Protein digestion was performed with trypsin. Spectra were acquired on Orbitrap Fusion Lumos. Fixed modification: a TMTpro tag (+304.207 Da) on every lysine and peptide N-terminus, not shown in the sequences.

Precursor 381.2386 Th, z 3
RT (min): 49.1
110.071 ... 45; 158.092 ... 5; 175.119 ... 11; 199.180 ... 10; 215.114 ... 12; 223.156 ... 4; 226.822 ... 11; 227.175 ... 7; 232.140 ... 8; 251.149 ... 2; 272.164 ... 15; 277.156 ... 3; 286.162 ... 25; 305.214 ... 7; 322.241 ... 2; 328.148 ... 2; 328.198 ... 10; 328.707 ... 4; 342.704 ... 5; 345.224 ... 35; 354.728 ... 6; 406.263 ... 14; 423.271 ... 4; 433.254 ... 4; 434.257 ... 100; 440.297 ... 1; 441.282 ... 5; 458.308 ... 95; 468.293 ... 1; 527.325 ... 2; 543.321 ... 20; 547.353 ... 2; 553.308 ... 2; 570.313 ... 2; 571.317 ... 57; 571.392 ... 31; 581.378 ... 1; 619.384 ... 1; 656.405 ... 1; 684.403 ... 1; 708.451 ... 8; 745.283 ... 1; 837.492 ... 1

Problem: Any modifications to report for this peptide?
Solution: No.

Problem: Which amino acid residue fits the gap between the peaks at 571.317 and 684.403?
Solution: Delta = 113.086; match: leucine or isoleucine (L/I) (residue mass 113.084).

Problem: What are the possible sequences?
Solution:
1) EHILLGR 99%

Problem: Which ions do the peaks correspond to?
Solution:
mz,ion
175.119,y1 +R
232.140,y2 +G
345.224,y3 +L
458.308,y4 +L
571.392,y5 +I
708.451,y6 +H
354.728,y6 2+
434.257,b1 +E
571.317,b2 +H
286.162,b2 2+
684.403,b3 +I
342.704,b3 2+
158.092,y1-NH3
215.114,y2-NH3
328.198,y3-NH3
440.297,y4-H2O
441.282,y4-NH3
553.308,b2-H2O
277.156,b2-H2O 2+
406.263,a1
543.321,a2
656.405,a3
199.180,int. IL-CO
223.156,int. HI-CO
227.175,int. IL
251.149,int. HI
110.071,imm H
305.214,tag ion